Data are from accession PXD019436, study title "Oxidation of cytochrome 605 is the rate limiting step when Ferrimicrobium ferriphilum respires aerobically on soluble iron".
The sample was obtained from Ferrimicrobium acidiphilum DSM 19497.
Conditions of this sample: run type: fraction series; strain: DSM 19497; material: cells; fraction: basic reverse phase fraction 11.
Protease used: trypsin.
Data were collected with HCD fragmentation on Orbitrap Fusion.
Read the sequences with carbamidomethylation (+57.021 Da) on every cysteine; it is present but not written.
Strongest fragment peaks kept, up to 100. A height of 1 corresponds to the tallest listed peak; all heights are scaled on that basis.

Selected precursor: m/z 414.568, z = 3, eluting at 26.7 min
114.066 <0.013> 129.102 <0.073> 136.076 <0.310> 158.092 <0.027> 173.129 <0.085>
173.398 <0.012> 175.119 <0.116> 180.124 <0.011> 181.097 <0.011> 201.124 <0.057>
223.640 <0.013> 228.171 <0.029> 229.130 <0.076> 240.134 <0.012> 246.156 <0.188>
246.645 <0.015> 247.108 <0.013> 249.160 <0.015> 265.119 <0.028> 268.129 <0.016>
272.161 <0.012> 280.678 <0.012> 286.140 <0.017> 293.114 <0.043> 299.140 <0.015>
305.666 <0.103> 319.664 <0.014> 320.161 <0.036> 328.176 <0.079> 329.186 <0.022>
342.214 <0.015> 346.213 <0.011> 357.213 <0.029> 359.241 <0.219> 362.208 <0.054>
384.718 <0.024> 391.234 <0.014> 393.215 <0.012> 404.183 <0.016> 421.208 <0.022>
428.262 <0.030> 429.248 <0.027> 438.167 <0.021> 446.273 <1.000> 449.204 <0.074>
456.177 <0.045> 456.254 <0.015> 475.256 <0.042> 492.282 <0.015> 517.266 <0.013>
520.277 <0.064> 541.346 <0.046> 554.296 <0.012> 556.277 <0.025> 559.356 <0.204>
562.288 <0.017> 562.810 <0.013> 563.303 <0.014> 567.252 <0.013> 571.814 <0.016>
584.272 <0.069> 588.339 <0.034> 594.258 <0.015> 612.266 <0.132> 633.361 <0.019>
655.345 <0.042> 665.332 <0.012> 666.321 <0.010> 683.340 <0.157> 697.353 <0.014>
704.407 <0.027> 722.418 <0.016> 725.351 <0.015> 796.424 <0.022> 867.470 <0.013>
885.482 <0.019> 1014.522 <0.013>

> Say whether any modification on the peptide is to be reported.
No, nothing to report.

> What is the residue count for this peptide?
Length: 10 residues.

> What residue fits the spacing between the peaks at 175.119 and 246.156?
Between the peaks lies a gap of 71.037, matching alanine (A), for which the residue mass is 71.037.

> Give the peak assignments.
136.08 → immonium Y
158.09 → y1-NH3
173.13 → internal-LS-CO
175.12 → y1
180.12 → y3²⁺
201.12 → internal-LS
223.64 → y4²⁺
228.17 → b2
229.13 → y2-NH3
246.16 → y2
265.12 → internal-EY-CO
272.16 → internal-SLA
293.11 → internal-EY
342.21 → y3-NH3
357.21 → b3
359.24 → y3
421.21 → internal-KEY
428.26 → y4-H2O
429.25 → y4-NH3
438.17 → internal-EYY-H2O
446.27 → y4
456.18 → internal-EYY
492.28 → a4
520.28 → b4
541.35 → y5-H2O
559.36 → y5
562.81 → y9-H2O²⁺
563.30 → y9-NH3²⁺
571.81 → y9²⁺
584.27 → internal-KEYY
655.35 → a5
665.33 → b5-H2O
683.34 → b5
704.41 → y6-H2O
722.42 → y6
796.42 → b6
867.47 → y7-H2O
885.48 → y7
1014.52 → y8

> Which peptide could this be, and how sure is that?
1. VKEYYLSLAR (0.99)

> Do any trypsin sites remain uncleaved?
The enzyme failed to cut after K2, giving a count of 1.

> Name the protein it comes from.
HTH tetR-type domain-containing protein (FEAC_06710, A0A0D8FYN1), residues 127 to 136.

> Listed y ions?
y1, y2, y3, y4, y5, y6, y7, y8 and y9.

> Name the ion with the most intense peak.
m/z 446.273 represents y4, namely the last 4 residues (SLAR), charge 1+.